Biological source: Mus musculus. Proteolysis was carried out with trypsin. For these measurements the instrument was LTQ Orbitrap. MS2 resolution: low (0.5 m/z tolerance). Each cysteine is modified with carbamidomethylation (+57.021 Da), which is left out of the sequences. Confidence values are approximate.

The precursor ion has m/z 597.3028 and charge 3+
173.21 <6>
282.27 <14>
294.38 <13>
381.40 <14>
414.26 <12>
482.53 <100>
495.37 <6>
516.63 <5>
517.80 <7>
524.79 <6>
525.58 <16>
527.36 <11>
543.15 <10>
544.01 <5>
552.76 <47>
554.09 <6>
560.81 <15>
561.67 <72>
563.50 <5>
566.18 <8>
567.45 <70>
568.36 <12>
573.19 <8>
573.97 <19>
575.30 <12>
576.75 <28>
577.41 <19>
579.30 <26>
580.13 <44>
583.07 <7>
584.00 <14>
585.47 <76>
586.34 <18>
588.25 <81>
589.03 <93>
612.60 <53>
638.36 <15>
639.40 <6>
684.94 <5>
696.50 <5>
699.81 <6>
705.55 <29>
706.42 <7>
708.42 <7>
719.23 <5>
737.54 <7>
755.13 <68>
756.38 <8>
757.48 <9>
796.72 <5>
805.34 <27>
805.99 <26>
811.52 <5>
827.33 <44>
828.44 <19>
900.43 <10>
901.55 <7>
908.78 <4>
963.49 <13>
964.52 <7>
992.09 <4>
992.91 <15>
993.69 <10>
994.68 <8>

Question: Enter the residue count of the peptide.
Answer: A total of 15 residues.

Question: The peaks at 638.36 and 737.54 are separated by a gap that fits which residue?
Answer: Delta = 99.18; match: valine (V) (residue mass 99.07).

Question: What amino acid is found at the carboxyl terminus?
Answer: Arginine (R)

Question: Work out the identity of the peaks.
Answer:
- y(8)++, 482.53
- y(4), 567.45
- b(13)++, 755.13
- b(11)++, 612.60
- b(7), 827.33
- b(12)++, 705.55
- b(10)++, 576.75
- b(14)++, 805.34
- b(7) isotope, 828.44
- y(5), 638.36
- y(2), 282.27
- y(3), 381.40
- y(8), 963.49
- b(7)++, 414.26
- y(4) isotope, 568.36
- b(9)++, 527.36
- b(6), 756.38
- y(8) isotope, 964.52
- y(6), 737.54
- y(9)++, 517.80
- y(5) isotope, 639.40
- b(12)-H2O++, 696.50

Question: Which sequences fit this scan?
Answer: NHIEDFAPEVAWVTR(+6.02)
P(correct): 99%

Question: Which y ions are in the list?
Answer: y2, y3, y4, y5, y6, y8 and y9.

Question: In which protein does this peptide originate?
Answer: Bifunctional glutamate/proline--tRNA ligase (Eprs1, Q8CGC7), residues 1092 to 1106.